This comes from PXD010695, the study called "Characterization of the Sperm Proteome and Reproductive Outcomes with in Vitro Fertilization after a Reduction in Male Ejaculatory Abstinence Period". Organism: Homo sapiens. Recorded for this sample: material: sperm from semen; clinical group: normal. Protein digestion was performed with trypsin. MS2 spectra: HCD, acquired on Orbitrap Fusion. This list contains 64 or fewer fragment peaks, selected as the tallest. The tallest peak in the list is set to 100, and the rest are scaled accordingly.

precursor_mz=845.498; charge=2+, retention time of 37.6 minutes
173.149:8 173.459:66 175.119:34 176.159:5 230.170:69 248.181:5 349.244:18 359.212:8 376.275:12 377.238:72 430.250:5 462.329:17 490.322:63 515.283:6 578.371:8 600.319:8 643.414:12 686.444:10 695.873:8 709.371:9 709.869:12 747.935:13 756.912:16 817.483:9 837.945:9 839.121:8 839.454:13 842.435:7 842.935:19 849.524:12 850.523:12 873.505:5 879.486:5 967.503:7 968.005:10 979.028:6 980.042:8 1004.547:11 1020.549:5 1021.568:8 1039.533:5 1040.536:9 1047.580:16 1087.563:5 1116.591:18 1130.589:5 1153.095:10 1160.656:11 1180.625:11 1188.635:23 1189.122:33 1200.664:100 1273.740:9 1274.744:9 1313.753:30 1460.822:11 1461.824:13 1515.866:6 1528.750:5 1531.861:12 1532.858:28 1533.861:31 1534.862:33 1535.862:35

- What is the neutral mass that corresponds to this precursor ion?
  In daltons, 1688.981, from (m/z − 1.00728) × 2.

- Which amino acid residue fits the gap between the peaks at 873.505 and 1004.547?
  Gap: 131.042 | Match: methionine (M) | Residue mass: 131.040

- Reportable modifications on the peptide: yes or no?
  Yes, it is modified: a TMT 6/10/11-plex tag on the N-terminus.

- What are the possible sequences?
  [TMT6plex]-FLPVMTEILLER (prob. 99%)

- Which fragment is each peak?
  [(175.119, "y1"), (643.414, "y5"), (873.505, "y7"), (1004.547, "y8"), (1200.664, "y10"), (1313.753, "y11"), (377.238, "b1"), (490.322, "b2"), (686.444, "b4"), (817.483, "b5"), (1047.580, "b7"), (1160.656, "b8"), (1273.740, "b9"), (1515.866, "b11"), (349.244, "a1"), (462.329, "a2"), (230.170, "whole tag"), (1274.744, "b9 isotope")]
Another precursor seems to contribute: [TMT6plex]-EAFSLFDK[TMT6plex]DGDGTITTK[TMT6plex] [z=3] - y1 376.275, b2 430.250, y3 578.371, y6 849.524, y8 1021.568, b7 1039.533